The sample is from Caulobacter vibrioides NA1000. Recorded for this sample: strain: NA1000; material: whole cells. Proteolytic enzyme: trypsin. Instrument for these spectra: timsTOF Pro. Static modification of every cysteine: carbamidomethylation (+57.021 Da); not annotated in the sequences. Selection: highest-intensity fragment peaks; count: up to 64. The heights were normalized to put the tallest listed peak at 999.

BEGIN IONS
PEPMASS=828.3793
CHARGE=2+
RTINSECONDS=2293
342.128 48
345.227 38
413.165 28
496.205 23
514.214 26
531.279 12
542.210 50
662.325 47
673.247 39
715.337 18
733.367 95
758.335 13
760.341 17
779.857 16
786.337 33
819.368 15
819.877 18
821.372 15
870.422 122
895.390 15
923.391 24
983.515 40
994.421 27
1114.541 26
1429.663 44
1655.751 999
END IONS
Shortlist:
* PEDAEMLHAMADAVR (99%)
Formula: C68H110N20O24S2
Share of listed intensity explained: 97%
Backbone bonds with an ion: 11 of 14
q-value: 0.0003
Protein match: Phosphomannomutase/phosphoglucomutase (CCNA_02347, A0A0H3CAF5)
Precursor neutral mass: 1654.744 Da
Cleavage: one end was not made by the enzyme
Order not fixed by the main ion series: A11-D12, A13-R15
Peak labels: b3 342.128; y3 345.227; b4 413.165; a5 514.214; y5 531.279; b5 542.210; y6 662.325; b6 673.247; y13(2+) 715.337; y7 733.367; a7 758.335; y14(2+) 779.857; b7 786.337; prec-18(2+) 819.368; prec-17(2+) 819.877; y8 870.422; a8 895.390; b8 923.391; y9 983.515; b9 994.421; y10 1114.541; y13 1429.663; prec 1655.751